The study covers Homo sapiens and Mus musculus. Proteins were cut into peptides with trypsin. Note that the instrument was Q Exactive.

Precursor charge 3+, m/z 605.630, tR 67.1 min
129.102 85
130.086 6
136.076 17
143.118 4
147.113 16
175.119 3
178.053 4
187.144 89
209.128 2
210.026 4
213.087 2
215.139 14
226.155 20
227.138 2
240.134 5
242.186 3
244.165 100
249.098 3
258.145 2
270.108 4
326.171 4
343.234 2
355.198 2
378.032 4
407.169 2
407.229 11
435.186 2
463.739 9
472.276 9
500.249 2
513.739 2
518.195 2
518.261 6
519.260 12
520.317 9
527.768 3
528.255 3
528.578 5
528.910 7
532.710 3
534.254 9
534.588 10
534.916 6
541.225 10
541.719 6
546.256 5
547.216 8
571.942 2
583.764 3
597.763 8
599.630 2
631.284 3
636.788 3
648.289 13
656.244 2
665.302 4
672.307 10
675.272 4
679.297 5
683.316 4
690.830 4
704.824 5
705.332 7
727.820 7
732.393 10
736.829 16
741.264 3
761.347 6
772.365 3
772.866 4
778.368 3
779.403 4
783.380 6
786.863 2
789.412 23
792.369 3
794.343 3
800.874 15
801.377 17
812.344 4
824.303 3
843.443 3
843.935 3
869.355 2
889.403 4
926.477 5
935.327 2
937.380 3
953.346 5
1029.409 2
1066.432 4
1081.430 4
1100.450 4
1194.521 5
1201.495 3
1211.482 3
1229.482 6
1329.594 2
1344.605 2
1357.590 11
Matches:
* TLKEACDQHGPDLYPK (80%)
* TLKEACDQHGPDIYPK (20%)
Observed mass: 1813.868 Da
Matched peaks for the leading candidate: y1+ 147.113, y2+ 244.165, y3+ 407.229, y4+ 520.317, y6+ 732.393, y7+ 789.412, y8+ 926.477, y8++ 463.739, y9++ 527.768, y11++ 636.788, y12++ 672.307, y13++ 736.829, y14++ 800.874, y14+++ 534.254, b2+ 215.139, b3+ 343.234, b4+ 472.276, b7+ 761.347, b8+ 889.403, b9++ 513.739, b12++ 648.289, b13++ 704.824, y1-H2O+ 129.102, y1-NH3+ 130.086, y2-H2O+ 226.155, y2-NH3+ 227.138, y9-NH3++ 519.260, y13-H2O++ 727.820, y14-NH3++ 792.369, a2+ 187.144, p-H2O+++ 599.630, internal PD 213.087, internal KE-H2O 240.134, internal LK 242.186, internal KE 258.145, internal GPD 270.108, internal PDL 326.171, internal HGPD 407.169, imm Y 136.076, y14+++ isotope 534.588, b13++ isotope 705.332, y14++ isotope 801.377